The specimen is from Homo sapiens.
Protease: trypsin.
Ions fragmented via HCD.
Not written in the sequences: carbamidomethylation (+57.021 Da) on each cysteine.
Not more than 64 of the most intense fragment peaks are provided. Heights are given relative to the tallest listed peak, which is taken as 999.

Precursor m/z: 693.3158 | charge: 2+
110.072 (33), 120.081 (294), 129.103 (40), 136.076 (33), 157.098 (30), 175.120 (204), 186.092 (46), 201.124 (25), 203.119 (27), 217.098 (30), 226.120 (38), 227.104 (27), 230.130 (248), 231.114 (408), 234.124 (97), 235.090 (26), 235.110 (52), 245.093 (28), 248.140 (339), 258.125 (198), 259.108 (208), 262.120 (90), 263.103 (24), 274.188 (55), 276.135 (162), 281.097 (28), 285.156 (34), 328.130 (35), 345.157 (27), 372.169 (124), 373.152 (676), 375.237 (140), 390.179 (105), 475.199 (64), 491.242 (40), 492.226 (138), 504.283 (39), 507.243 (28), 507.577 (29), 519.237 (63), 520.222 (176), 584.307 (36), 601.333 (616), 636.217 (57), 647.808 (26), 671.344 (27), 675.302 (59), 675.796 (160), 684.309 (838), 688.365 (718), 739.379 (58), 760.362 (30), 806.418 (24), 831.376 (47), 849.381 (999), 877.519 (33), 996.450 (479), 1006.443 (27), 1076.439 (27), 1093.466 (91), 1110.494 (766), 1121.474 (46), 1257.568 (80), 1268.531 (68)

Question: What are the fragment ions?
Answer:
175.120: y1
274.188: y2
375.237: y3
504.283: y4
601.333: y5
688.365: y6
1110.494: y9
1257.568: y10
276.135: b2
584.307: y5-NH3
671.344: y6-NH3
831.376: y7-NH3
1093.466: y9-NH3
258.125: b2-H2O
259.108: b2-NH3
373.152: b3-H2O
520.222: b4-H2O
248.140: a2
684.309: precursor-H2O++
201.124: internal TV
227.104: internal PE
235.110: internal FN[Deamidated]-CO
263.103: internal FN[Deamidated]
120.081: immonium F

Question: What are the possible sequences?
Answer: QFN[Deamidated]FCSPETVR
Est. probability: 95%

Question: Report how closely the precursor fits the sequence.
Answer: We calculate m/z 693.3114, so the error is +6.4 ppm.